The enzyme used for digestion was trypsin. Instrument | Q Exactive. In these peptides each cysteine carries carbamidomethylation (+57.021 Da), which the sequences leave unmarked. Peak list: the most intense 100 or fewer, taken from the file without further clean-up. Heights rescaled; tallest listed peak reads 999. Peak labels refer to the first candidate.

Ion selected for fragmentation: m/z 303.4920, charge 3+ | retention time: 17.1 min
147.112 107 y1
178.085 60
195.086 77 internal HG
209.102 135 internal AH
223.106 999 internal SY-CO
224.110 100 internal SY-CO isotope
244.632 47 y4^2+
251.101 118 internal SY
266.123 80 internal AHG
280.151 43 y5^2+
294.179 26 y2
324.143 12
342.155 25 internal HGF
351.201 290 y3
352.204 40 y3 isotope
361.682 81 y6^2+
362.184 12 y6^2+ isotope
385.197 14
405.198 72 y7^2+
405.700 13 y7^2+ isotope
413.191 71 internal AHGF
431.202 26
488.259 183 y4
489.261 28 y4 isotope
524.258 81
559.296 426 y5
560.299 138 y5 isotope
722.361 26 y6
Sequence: VSYAHGFK
ID confidence: very high, 99%
Other possibilities: none found
Molecular formula: C43H61N11O11 | Monoisotopic mass: 907.4552 Da | Error: -1.1 ppm | Intensity explained: 94% | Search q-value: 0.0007